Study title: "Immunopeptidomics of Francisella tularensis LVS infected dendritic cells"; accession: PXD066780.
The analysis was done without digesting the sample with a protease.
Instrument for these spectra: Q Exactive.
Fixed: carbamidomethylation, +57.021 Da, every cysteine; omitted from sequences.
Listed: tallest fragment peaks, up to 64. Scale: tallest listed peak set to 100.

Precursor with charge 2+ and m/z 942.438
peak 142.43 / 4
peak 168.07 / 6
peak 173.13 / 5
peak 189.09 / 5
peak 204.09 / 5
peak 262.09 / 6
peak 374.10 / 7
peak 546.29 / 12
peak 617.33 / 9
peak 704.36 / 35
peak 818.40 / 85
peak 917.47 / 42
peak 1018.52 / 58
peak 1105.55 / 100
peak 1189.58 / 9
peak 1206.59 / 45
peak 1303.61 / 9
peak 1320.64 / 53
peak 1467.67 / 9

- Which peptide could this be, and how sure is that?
  LSSEM(+15.99)NTSTVNSAREEL (very strong, 99%)

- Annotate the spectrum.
  173.13 → a2
189.09 → int TS
262.09 → int M(+15.99)N
546.29 → y4
617.33 → y5
704.36 → y6
818.40 → y7
917.47 → y8
1018.52 → y9
1105.55 → y10
1189.58 → y11-NH3
1206.59 → y11
1303.61 → y12-NH3
1320.64 → y12
1467.67 → y13